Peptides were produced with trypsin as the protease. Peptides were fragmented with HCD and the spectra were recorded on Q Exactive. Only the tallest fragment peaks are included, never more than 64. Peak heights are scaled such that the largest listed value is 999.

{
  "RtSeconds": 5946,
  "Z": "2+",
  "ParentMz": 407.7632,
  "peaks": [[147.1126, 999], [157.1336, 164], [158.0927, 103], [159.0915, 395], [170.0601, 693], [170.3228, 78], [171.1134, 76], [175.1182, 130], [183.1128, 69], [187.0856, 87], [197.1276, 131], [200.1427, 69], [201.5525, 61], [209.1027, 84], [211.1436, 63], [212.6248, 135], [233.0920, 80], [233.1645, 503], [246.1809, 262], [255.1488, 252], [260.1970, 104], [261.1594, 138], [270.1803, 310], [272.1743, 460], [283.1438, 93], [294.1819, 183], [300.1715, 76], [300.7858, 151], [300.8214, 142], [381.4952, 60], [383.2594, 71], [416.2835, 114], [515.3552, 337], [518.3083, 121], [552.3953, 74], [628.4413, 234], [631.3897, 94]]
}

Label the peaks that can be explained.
[(147.1126, "y1 +K"), (246.1809, "y2 +V"), (416.2835, "y4 +GI"), (515.3552, "y5 +V"), (628.4413, "y6 +I"), (300.1715, "b2 +WI"), (272.1743, "a2"), (270.1803, "internal-IVG"), (159.0915, "imm W")]

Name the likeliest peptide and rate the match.
  WIVGIVK, probability 0.98

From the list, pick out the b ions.
b2.

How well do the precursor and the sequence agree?
The m/z calculates to 407.7629, so the error is +0.7 ppm.

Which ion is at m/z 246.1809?
The peak at m/z 246.1809 comes from y2, that is, the last 2 residues (VK), charge 1+.

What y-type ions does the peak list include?
y1, y2, y4, y5 and y6.